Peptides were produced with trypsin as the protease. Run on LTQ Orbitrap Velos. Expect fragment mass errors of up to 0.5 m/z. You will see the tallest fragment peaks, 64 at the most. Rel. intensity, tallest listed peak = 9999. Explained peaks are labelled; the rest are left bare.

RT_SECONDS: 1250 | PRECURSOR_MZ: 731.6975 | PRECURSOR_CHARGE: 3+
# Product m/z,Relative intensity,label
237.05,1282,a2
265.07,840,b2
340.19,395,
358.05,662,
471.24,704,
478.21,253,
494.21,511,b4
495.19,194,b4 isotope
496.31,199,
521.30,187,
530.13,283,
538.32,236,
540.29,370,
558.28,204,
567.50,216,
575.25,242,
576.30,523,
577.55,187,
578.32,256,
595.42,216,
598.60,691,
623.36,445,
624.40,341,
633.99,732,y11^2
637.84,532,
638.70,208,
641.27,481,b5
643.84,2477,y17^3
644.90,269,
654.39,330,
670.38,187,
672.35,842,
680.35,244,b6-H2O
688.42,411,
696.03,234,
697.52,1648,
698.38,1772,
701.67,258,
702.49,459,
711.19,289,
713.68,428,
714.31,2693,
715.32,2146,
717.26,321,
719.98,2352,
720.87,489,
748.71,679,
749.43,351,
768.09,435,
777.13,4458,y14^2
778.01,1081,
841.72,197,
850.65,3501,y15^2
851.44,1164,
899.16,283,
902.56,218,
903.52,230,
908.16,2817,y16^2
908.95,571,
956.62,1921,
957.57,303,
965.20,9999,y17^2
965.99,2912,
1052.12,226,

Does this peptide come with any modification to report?
Negative.

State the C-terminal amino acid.
Arginine, symbol R.

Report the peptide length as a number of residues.
A total of 19 residues.

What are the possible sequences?
TYNDFGTQAHTGQLQSIRR
Probability: 99%

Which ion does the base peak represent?
It is y17^2 at m/z 965.20: the last 17 residues (NDFGTQAHTGQLQSIRR), charge 2+.

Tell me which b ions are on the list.
b2, b4 and b5.

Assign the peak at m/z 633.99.
m/z: 633.99 | Ion: y11^2 | Description: the last 11 residues (AHTGQLQSIRR), charge 2+